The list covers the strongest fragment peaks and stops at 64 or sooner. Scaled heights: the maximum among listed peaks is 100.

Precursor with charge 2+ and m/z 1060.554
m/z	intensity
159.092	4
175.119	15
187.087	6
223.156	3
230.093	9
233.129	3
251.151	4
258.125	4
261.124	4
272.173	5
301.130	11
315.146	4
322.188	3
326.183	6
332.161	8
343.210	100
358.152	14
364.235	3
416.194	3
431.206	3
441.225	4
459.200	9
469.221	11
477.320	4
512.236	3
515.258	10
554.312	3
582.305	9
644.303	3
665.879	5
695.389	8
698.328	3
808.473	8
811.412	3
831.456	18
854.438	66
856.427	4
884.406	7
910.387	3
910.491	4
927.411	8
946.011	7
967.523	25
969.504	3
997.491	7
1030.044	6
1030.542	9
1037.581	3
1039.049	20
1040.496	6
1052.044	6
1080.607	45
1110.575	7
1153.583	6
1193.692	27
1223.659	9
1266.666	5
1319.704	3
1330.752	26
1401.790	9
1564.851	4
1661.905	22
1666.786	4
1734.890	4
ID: [+43.0058]-WAGTPYAHIIIPIEGDPAR (0.90)
PTMs: carbamylation on the N-terminus; Matched intensity: 80%; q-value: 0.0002; From protein: Uncharacterized protein (NITINOP_2097, A0A0S4KUT4); Residues: 178-196; Protein's organism: Candidatus Nitrospira; Neutral mass: 2119.093 Da; Order not fixed by the main ion series: P12-I13, G15-D16, P17-A18
Fragment annotation:
- y1, 175.12
- y3, 343.21
- y5, 515.26
- y6, 644.30
- y8, 854.44
- y9, 967.52
- y10, 1080.61
- y11, 1193.69
- y12, 1330.75
- y12(2+), 665.88
- y13, 1401.79
- y14, 1564.85
- y15, 1661.91
- y15(2+), 831.46
- y17(2+), 910.49
- y18(2+), 946.01
- b1, 230.09
- b2, 301.13
- b3, 358.15
- b4, 459.20
- b8, 927.41
- b9, 1040.50
- b10, 1153.58
- b11, 1266.67
- y3-17, 326.18
- a4, 431.21
- precursor-17(2+), 1052.04
- internal HI-28, 223.16
- internal PY-28, 233.13
- internal HI, 251.15
- internal PY, 261.12
- internal AHI, 322.19
- internal PYA, 332.16
- internal HII, 364.24
- internal PYAH, 469.22
- internal HIII, 477.32
- internal PIEGD, 512.24
- internal PYAHI, 582.31
- internal PYAHII, 695.39
- immonium W, 159.09

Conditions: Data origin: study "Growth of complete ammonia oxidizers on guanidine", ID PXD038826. Material from Candidatus Nitrospira inopinata was analysed. Proteomics of the comammox bacterium Nitrospira inopinata grown on guanidine or ammonium as sole substrate. The design compares protein expression between the two substrate treatments, with replicate cultures. The protease here was trypsin. Instrument: Q Exactive HF (fragmentation by HCD).